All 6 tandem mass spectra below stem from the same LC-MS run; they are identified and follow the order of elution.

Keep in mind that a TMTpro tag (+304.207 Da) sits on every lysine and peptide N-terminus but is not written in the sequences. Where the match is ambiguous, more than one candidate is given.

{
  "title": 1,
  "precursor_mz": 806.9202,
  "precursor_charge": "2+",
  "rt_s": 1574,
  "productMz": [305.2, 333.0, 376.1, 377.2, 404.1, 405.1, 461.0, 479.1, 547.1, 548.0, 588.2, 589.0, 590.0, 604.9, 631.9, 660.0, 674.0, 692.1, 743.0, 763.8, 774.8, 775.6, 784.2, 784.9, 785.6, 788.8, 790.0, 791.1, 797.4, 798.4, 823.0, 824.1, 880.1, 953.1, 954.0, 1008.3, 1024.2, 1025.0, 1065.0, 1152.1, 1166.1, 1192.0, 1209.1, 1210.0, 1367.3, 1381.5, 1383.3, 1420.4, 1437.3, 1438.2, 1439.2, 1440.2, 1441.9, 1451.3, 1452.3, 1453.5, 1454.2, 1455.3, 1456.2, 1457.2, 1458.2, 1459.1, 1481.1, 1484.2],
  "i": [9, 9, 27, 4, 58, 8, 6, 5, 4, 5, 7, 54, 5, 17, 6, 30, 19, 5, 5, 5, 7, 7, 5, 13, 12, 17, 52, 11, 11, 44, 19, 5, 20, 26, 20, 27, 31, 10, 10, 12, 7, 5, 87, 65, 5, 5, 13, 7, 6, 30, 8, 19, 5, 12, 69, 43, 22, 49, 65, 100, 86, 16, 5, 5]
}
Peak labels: 333.0 y3; 548.0 y5; 790.0 y8; 953.1 y9; 1024.2 y10; 1152.1 y11; 1209.1 y12; 404.1 b1; 461.0 b2; 589.0 b3; 660.0 b4; 823.0 b5; 880.1 b6; 1008.3 b7; 1166.1 b9; 1367.3 b11; 1420.4 b12-H2O; 604.9 y6 or y12++; 797.4 prec-H2O++; 798.4 prec-NH3++; 405.1 b1 isotope; 590.0 b3 isotope; 791.1 y8 isotope; 824.1 b5 isotope; 954.0 y9 isotope; 1025.0 y10 isotope; 1210.0 y12 isotope
Top candidate: VGQAYGQGTNSAR
ID confidence: very high

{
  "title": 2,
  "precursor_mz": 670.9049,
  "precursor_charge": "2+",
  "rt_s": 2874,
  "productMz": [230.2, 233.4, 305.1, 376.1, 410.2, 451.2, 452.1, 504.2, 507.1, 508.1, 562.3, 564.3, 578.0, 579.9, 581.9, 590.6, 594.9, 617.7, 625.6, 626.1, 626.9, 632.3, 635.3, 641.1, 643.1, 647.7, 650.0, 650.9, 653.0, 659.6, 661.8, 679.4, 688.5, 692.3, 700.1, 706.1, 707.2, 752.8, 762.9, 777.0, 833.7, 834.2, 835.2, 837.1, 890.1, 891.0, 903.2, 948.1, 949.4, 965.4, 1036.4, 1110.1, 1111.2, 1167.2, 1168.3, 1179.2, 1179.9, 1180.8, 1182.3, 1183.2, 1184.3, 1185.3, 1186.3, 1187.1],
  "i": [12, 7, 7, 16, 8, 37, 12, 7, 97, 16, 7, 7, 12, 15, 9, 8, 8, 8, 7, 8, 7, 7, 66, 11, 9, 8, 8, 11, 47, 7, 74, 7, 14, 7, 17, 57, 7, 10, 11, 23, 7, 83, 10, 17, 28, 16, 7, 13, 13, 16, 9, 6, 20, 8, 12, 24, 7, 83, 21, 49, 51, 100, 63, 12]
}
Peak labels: 451.2 y1; 564.3 y2; 635.3 y3; 837.1 y5; 965.4 y6; 376.1 b1; 504.2 b2; 706.1 b4; 661.8 prec-H2O++; 452.1 y1 isotope; 707.2 b4 isotope
Top candidate: AQSDALK
ID confidence: high

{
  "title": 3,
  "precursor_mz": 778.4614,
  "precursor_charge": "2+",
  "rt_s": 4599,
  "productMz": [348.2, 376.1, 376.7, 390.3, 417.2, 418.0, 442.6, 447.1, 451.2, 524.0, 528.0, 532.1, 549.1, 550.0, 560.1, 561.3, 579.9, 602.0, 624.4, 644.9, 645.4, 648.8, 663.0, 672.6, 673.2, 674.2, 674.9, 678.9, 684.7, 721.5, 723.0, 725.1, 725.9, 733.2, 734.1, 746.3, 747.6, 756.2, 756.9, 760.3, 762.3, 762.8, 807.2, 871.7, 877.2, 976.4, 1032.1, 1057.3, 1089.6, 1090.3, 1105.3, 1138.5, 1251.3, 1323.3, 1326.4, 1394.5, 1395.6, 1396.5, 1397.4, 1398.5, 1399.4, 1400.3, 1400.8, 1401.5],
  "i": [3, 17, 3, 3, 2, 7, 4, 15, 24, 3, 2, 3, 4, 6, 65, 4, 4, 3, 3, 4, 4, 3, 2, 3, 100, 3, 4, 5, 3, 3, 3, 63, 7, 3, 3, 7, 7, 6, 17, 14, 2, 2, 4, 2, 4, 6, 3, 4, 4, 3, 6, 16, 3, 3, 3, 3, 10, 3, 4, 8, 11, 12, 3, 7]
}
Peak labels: 451.2 y1; 807.2 y4; 1138.5 y7; 418.0 b1; 877.2 b5; 976.4 b6; 1105.3 b7; 390.3 a1
Top candidate: LTTEQVEK
ID confidence: high

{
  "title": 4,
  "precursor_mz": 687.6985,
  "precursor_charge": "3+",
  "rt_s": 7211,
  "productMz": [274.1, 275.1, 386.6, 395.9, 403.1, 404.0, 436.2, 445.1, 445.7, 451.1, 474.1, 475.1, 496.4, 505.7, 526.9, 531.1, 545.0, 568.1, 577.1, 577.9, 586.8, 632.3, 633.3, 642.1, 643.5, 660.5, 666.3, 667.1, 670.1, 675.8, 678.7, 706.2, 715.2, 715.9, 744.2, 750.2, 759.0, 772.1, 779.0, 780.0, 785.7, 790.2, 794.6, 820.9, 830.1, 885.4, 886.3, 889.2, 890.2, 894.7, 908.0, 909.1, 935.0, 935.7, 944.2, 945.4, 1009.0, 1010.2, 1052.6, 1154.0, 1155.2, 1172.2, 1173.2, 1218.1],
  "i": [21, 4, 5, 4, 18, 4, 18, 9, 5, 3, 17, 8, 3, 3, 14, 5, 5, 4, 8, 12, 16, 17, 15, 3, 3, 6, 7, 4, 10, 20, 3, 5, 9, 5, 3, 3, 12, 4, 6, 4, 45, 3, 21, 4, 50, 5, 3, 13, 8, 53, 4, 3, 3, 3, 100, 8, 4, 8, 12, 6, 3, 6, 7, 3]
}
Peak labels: 274.1 y2; 403.1 y3; 474.1 y4; 586.8 y10++; 531.1 b2; 889.2 b6; 1052.6 b7; 759.0 b11++; 794.6 b12++; 830.1 b13++; 894.7 b14++; 944.2 b15++; 785.7 b12-H2O++; 632.3 y6 or b3; 715.2 y13++ or b10++; 404.0 y3 isotope; 890.2 b6 isotope
Top candidate: LITGTVYTEM[+15.9949]SAAEVR
ID confidence: very high

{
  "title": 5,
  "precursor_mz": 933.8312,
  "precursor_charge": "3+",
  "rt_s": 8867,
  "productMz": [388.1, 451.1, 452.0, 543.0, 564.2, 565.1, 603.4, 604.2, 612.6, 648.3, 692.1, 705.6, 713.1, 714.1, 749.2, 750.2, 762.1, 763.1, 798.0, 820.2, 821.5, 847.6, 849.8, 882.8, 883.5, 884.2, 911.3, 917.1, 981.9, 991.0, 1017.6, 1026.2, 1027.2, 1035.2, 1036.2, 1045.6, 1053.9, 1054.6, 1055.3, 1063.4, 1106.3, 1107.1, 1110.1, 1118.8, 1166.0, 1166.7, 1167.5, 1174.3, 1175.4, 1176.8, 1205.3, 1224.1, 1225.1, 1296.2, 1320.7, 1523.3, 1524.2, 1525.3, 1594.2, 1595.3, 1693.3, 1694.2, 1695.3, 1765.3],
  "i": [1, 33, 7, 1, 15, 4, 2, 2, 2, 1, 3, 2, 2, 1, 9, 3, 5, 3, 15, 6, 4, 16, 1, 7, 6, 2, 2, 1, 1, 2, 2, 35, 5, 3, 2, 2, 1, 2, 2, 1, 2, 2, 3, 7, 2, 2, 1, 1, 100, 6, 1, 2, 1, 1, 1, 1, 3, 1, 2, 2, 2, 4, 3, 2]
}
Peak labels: 451.1 y1; 564.2 y2; 692.1 y3; 749.2 y4; 820.2 y5; 1035.2 y7; 1106.3 y8; 762.1 b12++; 798.0 b13++; 847.6 b14++; 882.8 b15++; 1026.2 b18++; 1054.6 b19++; 1175.4 b21++; 452.0 y1 isotope; 565.1 y2 isotope; 750.2 y4 isotope; 1036.2 y7 isotope; 1107.1 y8 isotope
Top candidate: SGETEDSTIADIAVATNAGQIK
ID confidence: high

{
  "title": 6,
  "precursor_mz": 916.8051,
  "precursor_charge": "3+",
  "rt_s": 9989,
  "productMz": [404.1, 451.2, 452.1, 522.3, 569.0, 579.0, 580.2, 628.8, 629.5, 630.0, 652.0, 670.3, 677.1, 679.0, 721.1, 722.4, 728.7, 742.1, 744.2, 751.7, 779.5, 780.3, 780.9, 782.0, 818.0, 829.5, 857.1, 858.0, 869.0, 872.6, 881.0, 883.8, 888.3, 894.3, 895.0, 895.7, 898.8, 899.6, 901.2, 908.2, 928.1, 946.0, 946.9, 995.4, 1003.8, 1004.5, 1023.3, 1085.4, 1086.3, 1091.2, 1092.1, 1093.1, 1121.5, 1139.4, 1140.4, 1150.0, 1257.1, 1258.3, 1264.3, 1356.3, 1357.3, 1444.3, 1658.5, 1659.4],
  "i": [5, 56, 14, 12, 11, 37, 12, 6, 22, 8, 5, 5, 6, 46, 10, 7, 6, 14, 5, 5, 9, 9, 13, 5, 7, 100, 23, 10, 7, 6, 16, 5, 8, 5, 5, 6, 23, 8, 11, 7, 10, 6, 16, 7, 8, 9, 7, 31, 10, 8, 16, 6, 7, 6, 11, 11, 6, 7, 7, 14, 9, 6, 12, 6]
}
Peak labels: 451.2 y1; 579.0 y2; 742.1 y3; 857.1 y4; 928.1 y5; 1091.2 y6; 404.1 b1; 629.5 b9++; 1356.3 b10; 679.0 b10++; 780.3 b12++; 829.5 b13++; 1003.8 b16++; 1085.4 b17++; 908.2 y13-H2O++; 1140.4 b18-H2O++ or b8-H2O; 452.1 y1 isotope; 580.2 y2 isotope; 858.0 y4 isotope; 1357.3 b10 isotope
Top candidate: VAGGYYDQVVSDVYADYQK
ID confidence: high

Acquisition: The sample was prepared from Bacillus phage SPO1. The sample: material: phage-infected cell lysate; extract: soluble protein after heat treatment (PISA); multiplexed conditions: buffer control, 3′3′-cGAMP 200 µM, 3′3′-cGG 200 µM; heat gradient 48–58 °C. enzyme=trypsin. The mass spectrometer used was Orbitrap Eclipse, with CID as the fragmentation method. Fragment masses are of low resolution, good to about 0.5 m/z.